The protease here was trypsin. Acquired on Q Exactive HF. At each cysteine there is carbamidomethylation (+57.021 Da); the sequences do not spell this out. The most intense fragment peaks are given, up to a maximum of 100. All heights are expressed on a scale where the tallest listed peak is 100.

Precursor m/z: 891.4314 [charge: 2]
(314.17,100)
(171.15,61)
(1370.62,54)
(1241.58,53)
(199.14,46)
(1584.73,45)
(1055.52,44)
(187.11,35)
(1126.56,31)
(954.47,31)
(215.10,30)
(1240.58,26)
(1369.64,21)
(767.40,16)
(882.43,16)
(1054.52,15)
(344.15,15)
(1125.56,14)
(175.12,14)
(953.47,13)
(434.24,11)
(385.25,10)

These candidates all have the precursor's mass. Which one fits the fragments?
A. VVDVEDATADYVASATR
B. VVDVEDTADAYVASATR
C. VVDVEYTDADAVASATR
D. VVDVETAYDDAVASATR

A, sequence VVDVEDATADYVASATR. The b and y ion matches total 11 for A, 9 for B, 6 for C and 6 for D.

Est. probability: 99%
Peak labels: 175.12: y(1), 434.24: y(4), 767.40: y(7), 882.43: y(8), 953.47: y(9), 1054.52: y(10), 1125.56: y(11), 1240.58: y(12), 1369.64: y(13), 199.14: b(2), 314.17: b(3), 171.15: a(2), 187.11: int VD-CO, 215.10: int VD, 344.15: int DVE